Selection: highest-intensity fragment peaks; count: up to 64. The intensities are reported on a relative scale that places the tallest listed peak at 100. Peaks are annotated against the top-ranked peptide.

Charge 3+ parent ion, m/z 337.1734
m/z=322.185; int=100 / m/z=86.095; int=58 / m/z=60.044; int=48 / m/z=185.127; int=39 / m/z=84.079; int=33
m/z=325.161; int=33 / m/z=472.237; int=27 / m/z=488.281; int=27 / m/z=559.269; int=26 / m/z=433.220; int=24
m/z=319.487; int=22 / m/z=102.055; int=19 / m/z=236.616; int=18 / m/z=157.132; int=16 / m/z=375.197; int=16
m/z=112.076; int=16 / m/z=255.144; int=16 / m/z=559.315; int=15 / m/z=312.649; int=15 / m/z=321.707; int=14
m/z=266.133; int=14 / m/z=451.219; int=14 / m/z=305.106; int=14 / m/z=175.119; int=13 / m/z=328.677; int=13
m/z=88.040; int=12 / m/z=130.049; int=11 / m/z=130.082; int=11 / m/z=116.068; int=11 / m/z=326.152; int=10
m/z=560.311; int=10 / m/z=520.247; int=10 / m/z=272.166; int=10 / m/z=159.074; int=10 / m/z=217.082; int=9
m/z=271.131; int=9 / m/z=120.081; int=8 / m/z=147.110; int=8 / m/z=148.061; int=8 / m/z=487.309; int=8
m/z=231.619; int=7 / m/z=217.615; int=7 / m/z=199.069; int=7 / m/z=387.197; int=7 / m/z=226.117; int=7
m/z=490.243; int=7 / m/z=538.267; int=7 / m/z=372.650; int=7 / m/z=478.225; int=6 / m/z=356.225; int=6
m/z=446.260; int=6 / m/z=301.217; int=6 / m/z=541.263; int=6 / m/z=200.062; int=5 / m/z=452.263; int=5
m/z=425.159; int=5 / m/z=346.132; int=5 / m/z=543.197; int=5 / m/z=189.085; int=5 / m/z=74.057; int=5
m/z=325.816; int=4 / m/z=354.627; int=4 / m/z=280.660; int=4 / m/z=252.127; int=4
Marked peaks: [(175.12, "y1"), (322.19, "y2"), (226.12, "y3++"), (472.24, "b4"), (559.27, "b5"), (433.22, "y3-H2O"), (520.25, "y4-H2O"), (541.26, "b5-H2O"), (271.13, "b5-H2O++"), (60.04, "imm. S"), (84.08, "imm. K-NH3"), (86.10, "imm. L/I"), (88.04, "imm. D"), (102.06, "imm. E"), (120.08, "imm. F")]
Possible identities: {"KLDDSEFR": "85%", "other": "15%"}
Elemental formula: C43H68N12O16 | Calculated monoisotopic mass: 1008.4876 Da | Precursor error: +10.6 ppm | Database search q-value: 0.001 | Precursor neutral mass: 1008.498 Da

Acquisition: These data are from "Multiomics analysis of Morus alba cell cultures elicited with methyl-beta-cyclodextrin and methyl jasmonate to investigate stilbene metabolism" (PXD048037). The sample was obtained from Morus alba. The protease here was trypsin. Data were collected with CID fragmentation on 6550 iFunnel Q-TOF LC/MS.